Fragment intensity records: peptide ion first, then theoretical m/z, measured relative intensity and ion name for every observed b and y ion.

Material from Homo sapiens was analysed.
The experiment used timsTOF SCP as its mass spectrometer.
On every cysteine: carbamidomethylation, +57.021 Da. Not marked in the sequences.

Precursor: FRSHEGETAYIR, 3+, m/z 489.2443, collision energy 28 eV
226.137 → 4 = y3^2; 264.638 → 27 = b4^2; 288.203 → 24 = y2; 304.177 → 18 = b2; 312.179 → 7 = y5^2; 329.159 → 19 = b5^2;
357.670 → 42 = b6^2; 391.209 → 16 = b3; 422.191 → 36 = b7^2; 451.266 → 65 = y3; 469.733 → 4 = y8^2; 472.715 → 22 = b8^2;
508.233 → 15 = b9^2; 522.303 → 56 = y4; 528.268 → 100 = b4; 538.262 → 11 = y9^2; 581.778 → 5 = y10^2; 589.765 → 12 = b10^2;
623.351 → 76 = y5; 646.307 → 4 = b11^2; 657.310 → 4 = b5; 659.829 → 7 = y11^2; 714.332 → 11 = b6; 752.394 → 16 = y6;
809.415 → 15 = y7; 843.374 → 11 = b7; 938.458 → 8 = y8; 944.422 → 1 = b8; 1015.459 → 3 = b9; 1075.517 → 4 = y9

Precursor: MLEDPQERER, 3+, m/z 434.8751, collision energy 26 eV
230.635 → 13 = y3^2; 245.132 → 4 = b2; 304.162 → 11 = y2; 359.186 → 12 = y5^2; 374.174 → 3 = b3; 407.712 → 100 = y6^2;
460.263 → 9 = y3; 465.225 → 6 = y7^2; 529.747 → 18 = y8^2; 586.289 → 18 = y9^2; 589.305 → 6 = y4; 717.364 → 11 = y5;
814.417 → 1 = y6; 929.444 → 6 = y7

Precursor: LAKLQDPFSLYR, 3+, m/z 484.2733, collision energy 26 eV
335.200 → 57 = b6^2; 338.182 → 33 = y2; 383.727 → 51 = b7^2; 391.713 → 62 = y6^2; 426.307 → 50 = b4; 451.266 → 17 = y3;
538.298 → 100 = y4; 557.319 → 6 = b10^2; 669.364 → 100 = y11^2; 669.393 → 48 = b6; 685.367 → 38 = y5; 782.420 → 28 = y6;
897.446 → 55 = y7

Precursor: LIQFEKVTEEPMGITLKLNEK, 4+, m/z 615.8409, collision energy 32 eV
372.734 → 8 = y6^2; 390.198 → 100 = y3; 423.258 → 71 = y7^2; 503.282 → 41 = y4; 508.311 → 41 = y9^2; 573.831 → 44 = y10^2;
622.358 → 61 = y11^2; 631.377 → 78 = y5; 686.879 → 87 = y12^2; 744.461 → 42 = y6; 845.509 → 22 = y7; 851.458 → 27 = y15^2;
958.593 → 18 = y8; 959.556 → 40 = b8; 1015.615 → 24 = y9; 1146.655 → 32 = y10

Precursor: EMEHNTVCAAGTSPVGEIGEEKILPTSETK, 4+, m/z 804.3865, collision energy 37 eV
283.145 → 72 = y5^2; 377.203 → 57 = y3; 501.194 → 100 = b8^2; 527.192 → 35 = b4; 536.713 → 87 = b9^2; 572.232 → 93 = b10^2;
641.235 → 71 = b5; 662.336 → 54 = y6; 722.898 → 68 = y13^2; 742.282 → 64 = b6; 743.308 → 28 = b14^2; 775.420 → 76 = y7;
815.930 → 55 = y15^2; 841.351 → 39 = b7; 865.465 → 69 = y16^2; 888.504 → 55 = y8; 913.991 → 66 = y17^2; 957.507 → 54 = y18^2;
1001.382 → 35 = b8; 1036.542 → 11 = y20^2; 1145.641 → 39 = y10; 1274.684 → 39 = y11

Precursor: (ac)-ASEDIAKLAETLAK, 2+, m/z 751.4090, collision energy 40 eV
218.150 → 31 = y2; 330.130 → 46 = b3; 331.234 → 22 = y3; 432.282 → 17 = y4; 445.157 → 100 = b4; 558.241 → 84 = b5;
561.324 → 23 = y5; 629.278 → 43 = b6; 632.361 → 74 = y6; 745.445 → 37 = y7; 757.373 → 21 = b7; 870.457 → 13 = b8;
873.540 → 40 = y8; 941.494 → 21 = b9; 944.578 → 46 = y9; 1057.662 → 32 = y10; 1070.536 → 15 = b10; 1172.688 → 4 = y11

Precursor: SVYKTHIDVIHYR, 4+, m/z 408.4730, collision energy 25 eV
290.160 → 77 = b5^2; 338.182 → 88 = y2; 458.256 → 100 = y7^2; 472.745 → 58 = b8^2; 475.241 → 37 = y3; 526.785 → 81 = y8^2;
577.309 → 86 = y9^2; 588.325 → 79 = y4; 641.357 → 58 = y10^2; 687.394 → 38 = y5; 716.373 → 47 = b6; 722.888 → 48 = y11^2;
802.421 → 68 = y6; 915.505 → 11 = y7; 1153.611 → 54 = y9

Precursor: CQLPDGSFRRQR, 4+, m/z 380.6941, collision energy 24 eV
289.096 → 47 = b2; 303.178 → 46 = y2; 402.181 → 48 = b3; 425.244 → 54 = y6^2; 453.754 → 66 = y7^2; 459.279 → 46 = y3;
511.268 → 58 = y8^2; 559.794 → 100 = y9^2; 616.336 → 71 = y10^2

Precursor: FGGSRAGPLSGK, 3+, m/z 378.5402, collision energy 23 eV
291.166 → 97 = y3; 465.262 → 100 = y10^2; 493.773 → 62 = y11^2; 558.325 → 18 = y6; 629.362 → 45 = y7; 633.310 → 82 = b7

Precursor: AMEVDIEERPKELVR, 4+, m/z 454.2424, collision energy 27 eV
449.285 → 72 = y7^2; 513.806 → 44 = y8^2; 516.314 → 63 = y4; 578.328 → 100 = y9^2; 634.870 → 65 = y10^2; 692.383 → 66 = y11^2;
741.462 → 33 = y6; 741.917 → 51 = y12^2; 806.439 → 39 = y13^2

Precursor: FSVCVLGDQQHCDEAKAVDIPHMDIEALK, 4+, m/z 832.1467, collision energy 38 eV
235.108 → 10 = b2; 260.197 → 32 = y2; 331.234 → 16 = y3; 334.176 → 24 = b3; 478.747 → 53 = y8^2; 494.207 → 45 = b4;
527.273 → 100 = y9^2; 573.361 → 29 = y5; 583.816 → 23 = y10^2; 593.275 → 48 = b5; 636.296 → 9 = b11^2; 641.329 → 15 = y11^2;
688.388 → 14 = y6; 690.863 → 20 = y12^2; 706.359 → 32 = b6; 716.311 → 36 = b12^2; 790.429 → 29 = y14^2; 819.428 → 26 = y7;
878.408 → 27 = b8; 890.469 → 26 = y16^2; 956.487 → 16 = y8; 1006.466 → 28 = b9; 1053.540 → 20 = y9; 1080.478 → 13 = b19^2;
1096.527 → 28 = y19^2; 1166.624 → 22 = y10; 1224.586 → 28 = y21^2; 1281.651 → 28 = y11

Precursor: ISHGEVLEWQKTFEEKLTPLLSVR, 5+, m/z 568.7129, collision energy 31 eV
338.182 → 59 = b3; 361.219 → 100 = y3; 395.204 → 91 = b4; 474.303 → 46 = y4; 524.246 → 63 = b5; 526.264 → 69 = b9^2;
587.388 → 44 = y5; 623.315 → 91 = b6; 684.440 → 50 = y6; 778.399 → 43 = b13^2; 785.488 → 69 = y7; 865.441 → 54 = b8

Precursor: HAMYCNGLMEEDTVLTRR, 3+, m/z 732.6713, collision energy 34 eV
209.103 → 41 = b2; 332.123 → 85 = b5^2; 340.144 → 48 = b3; 373.238 → 9 = y6^2; 417.655 → 74 = b7^2; 430.751 → 100 = y7^2;
432.268 → 67 = y3; 495.272 → 70 = y8^2; 503.207 → 58 = b4; 545.352 → 65 = y4; 625.314 → 67 = y10^2; 663.238 → 51 = b5;
681.856 → 66 = y11^2; 710.367 → 42 = y12^2; 745.468 → 66 = y6; 767.388 → 72 = y13^2; 777.281 → 50 = b6; 834.302 → 28 = b7;
847.403 → 60 = y14^2; 860.495 → 77 = y7; 928.935 → 74 = y15^2; 947.386 → 76 = b8; 989.537 → 31 = y8; 994.455 → 76 = y16^2;
1029.974 → 80 = y17^2; 1078.427 → 57 = b9

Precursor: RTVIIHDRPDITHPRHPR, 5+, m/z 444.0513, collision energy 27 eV
258.156 → 50 = b2; 272.172 → 19 = y2; 331.696 → 33 = y5^2; 357.224 → 100 = b3; 360.729 → 23 = b6^2; 409.231 → 29 = y3;
450.749 → 38 = y7^2; 470.309 → 15 = b4; 496.293 → 33 = b8^2; 507.291 → 37 = y8^2; 564.805 → 25 = y9^2; 565.332 → 21 = y4;
583.393 → 25 = b5; 602.333 → 27 = b10^2; 613.331 → 9 = y10^2; 662.385 → 21 = y5